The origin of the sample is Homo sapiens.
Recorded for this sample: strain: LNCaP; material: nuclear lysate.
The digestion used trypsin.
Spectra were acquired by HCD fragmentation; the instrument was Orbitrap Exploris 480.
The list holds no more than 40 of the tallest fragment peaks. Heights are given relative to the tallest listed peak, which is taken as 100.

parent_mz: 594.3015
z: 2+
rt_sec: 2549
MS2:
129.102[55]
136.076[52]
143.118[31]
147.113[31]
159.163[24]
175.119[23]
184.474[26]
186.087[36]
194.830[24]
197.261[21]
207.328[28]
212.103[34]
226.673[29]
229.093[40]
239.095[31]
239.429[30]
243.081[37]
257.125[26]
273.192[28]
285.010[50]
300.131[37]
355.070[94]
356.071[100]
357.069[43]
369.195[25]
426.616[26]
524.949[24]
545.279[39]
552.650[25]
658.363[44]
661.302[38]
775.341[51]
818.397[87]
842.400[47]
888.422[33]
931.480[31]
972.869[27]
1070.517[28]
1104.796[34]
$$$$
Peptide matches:
1. GGAALC(cam)LNAQGR: 99%
Modifications: carbamidomethylation on C6; Calculated monoisotopic mass: 1186.5877 Da; Protein match: Epithelial splicing regulatory protein 1 (ESRP1, Q6NXG1); Residues: 253-264; Species: Homo sapiens; Precursor neutral mass: 1186.588 Da
What each peak is: 175.12 is y1, 186.09 is b3, 257.13 is b4, 545.28 is y5, 658.36 is y6, 818.40 is y7, 931.48 is y8